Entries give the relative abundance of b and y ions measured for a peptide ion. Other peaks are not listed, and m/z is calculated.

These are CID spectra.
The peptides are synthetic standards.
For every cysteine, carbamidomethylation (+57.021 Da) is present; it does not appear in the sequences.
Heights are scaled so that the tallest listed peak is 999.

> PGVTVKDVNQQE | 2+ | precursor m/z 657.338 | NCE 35
254.150	140	b3
276.119	170	y2
355.198	120	b4
398.732	20	b8++
404.178	70	y3
430.709	10	y7++
454.266	400	b5
455.753	270	b9++
480.243	20	y8++
518.221	280	y4
519.783	150	b10++
530.767	20	y9++
580.301	60	y10++
582.361	370	b6
583.812	999	b11++
608.812	50	y11++
617.289	210	y5
697.388	230	b7
732.316	130	y6
796.456	599	b8
860.411	440	y7
910.499	330	b9
959.479	310	y8
1038.558	629	b10
1060.527	300	y9
1159.595	50	y10
1166.616	10	b11
1216.617	50	y11

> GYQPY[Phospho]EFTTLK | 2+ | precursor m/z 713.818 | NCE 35
221.092	30	b2
260.197	10	y2
349.151	120	b3
361.245	10	y3
462.292	20	y4
539.746	230	y8++
603.776	240	y9++
609.361	20	y5
685.307	90	y10++
689.233	10	b5
965.344	10	b7
981.433	10	y7
1078.486	999	y8
1280.523	10	b10

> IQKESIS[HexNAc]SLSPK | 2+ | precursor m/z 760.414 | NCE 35
242.150	210	b2
244.166	120	y2
331.198	210	y3
370.245	100	b3
444.282	30	y4
467.758	20	y7++
495.261	20	b7++
499.287	360	b4
531.314	130	y5
538.777	869	b8++
586.320	100	b5
638.835	20	b10++
639.843	999	y10++
687.362	40	b11++
699.404	230	b6
703.872	90	y11++
821.425	230	y6
934.509	100	y7
989.515	20	b7
1021.541	330	y8
1076.547	420	b8
1150.584	450	y9
1189.631	40	b9
1276.663	70	b10
1278.679	380	y10

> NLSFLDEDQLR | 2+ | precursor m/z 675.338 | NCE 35
228.134	270	b2
288.203	70	y2
315.166	100	b3
330.669	10	y5++
416.262	100	y3
444.725	240	y7++
462.235	40	b4
518.259	20	y8++
531.289	200	y4
561.775	130	y9++
575.319	220	b5
618.317	80	y10++
660.331	230	y5
690.346	60	b6
775.358	819	y6
819.388	60	b7
888.442	649	y7
934.415	50	b8
1035.510	549	y8
1062.474	50	b9
1122.543	999	y9
1175.558	70	b10